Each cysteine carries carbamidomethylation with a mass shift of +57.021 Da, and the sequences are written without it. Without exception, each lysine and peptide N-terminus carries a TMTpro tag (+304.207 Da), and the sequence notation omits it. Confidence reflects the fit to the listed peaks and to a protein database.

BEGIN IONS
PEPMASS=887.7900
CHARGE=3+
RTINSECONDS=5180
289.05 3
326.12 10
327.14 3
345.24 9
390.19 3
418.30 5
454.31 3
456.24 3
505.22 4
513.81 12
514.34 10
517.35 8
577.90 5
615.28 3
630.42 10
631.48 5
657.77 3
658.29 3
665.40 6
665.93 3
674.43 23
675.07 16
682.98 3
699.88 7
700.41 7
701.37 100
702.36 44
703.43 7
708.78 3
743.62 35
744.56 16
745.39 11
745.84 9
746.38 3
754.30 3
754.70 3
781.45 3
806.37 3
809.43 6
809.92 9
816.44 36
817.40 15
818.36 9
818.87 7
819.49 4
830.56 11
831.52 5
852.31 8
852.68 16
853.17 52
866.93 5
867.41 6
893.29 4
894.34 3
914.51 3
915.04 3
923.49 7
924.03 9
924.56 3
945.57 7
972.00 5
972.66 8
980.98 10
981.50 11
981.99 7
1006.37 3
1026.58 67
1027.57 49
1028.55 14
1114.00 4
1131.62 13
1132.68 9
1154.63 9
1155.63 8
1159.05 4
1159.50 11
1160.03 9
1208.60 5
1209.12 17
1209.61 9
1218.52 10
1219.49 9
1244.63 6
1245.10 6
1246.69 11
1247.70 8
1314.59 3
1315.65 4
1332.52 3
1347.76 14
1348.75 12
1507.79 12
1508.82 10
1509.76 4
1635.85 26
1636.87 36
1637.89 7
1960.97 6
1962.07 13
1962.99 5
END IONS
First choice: IVLISDGEDTCQPLDPCVVAR - very strong, 99%
Modified residues: only the fixed ones
Chemical formula: C107[13C]7H190N28[15N]2O38S2
Monoisotopic mass: 2660.3474 Da
Precursor mass error: +0.3 ppm
Matched intensity: 59%
Bonds covered: 15 of 20
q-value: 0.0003
Residues whose order the peaks leave open: S5-D6, G7-E8, P16-V18, A20-R21
Identified fragments: y3 = 345.24; b1 = 418.30; y9(2+) = 513.81; b2 = 517.35; y10(2+) = 577.90; b3 = 630.42; b3+i = 631.48; y11(2+) = 657.77; b10-H2O(2+) = 665.40; b10(2+) = 674.43; y6 = 701.37; y6+i = 702.36; b4 = 743.62; b4+i = 744.56; b12-H2O(2+) = 809.43; y7 = 816.44; y7+i = 817.40; b5 or y14(2+) = 830.56; b13(2+) = 866.93; b14-H2O(2+) = 914.51; b14(2+) = 923.49; b6 = 945.57; b15-H2O(2+) = 972.00; b15(2+) = 980.98; y9 = 1026.58; y9+i = 1027.57; b8 = 1131.62; b8+i = 1132.68; y10 = 1154.63; y10+i = 1155.63; b18(2+) = 1159.50; b19(2+) = 1208.60; b9 = 1246.69; b9+i = 1247.70; y11 = 1314.59; b10 = 1347.76; b10+i = 1348.75; b11 = 1507.79; b11+i = 1508.82; b12 = 1635.85; b15 = 1960.97

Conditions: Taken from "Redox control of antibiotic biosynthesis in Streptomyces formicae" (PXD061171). This one is from Streptomyces formicae. Conditions of this sample: material: whole-cell biomass; medium: SFM agar; time: 5 days growth. Digestion: trypsin. Instrument: Orbitrap Eclipse (fragmentation by CID). Fragment m/z values are accurate only to about 0.5.